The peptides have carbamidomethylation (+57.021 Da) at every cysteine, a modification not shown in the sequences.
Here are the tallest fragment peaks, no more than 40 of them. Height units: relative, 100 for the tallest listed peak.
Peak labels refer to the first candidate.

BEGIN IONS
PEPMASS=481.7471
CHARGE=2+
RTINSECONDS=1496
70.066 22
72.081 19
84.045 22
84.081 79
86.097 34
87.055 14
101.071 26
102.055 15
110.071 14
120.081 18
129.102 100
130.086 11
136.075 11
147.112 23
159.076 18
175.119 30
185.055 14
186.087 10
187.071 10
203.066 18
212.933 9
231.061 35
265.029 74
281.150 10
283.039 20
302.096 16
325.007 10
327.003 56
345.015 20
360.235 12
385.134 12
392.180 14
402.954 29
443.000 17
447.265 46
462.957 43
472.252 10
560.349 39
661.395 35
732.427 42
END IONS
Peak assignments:
84.081  imm K-NH3
86.097  imm L/I
175.119  y1
203.066  a2
231.061  b2
302.096  b3
360.235  y3
385.134  b4-H2O
447.265  y4
560.349  y5
661.395  y6
732.427  y7
Peptide call: DDATLSGKR
Confidence in the match: firm, 99%
Molecular formula: C38H67N13O16 | Mass error: -3.3 ppm | Matched intensity: 38% | Bond coverage: 6 of 8 | Neutral mass: 961.480 Da

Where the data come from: Organisms in this study: Macaca mulatta and Rattus norvegicus. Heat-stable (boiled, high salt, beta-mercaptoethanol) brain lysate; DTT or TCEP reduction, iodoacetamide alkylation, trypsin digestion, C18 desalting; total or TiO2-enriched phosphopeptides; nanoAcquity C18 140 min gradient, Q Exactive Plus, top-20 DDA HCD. Experimental condition: material: dorsolateral prefrontal cortex; time: 25.3 years of age; age group: aged; extract: heat-stable fraction, total lysate (unenriched). Enzymatic digestion was performed using trypsin.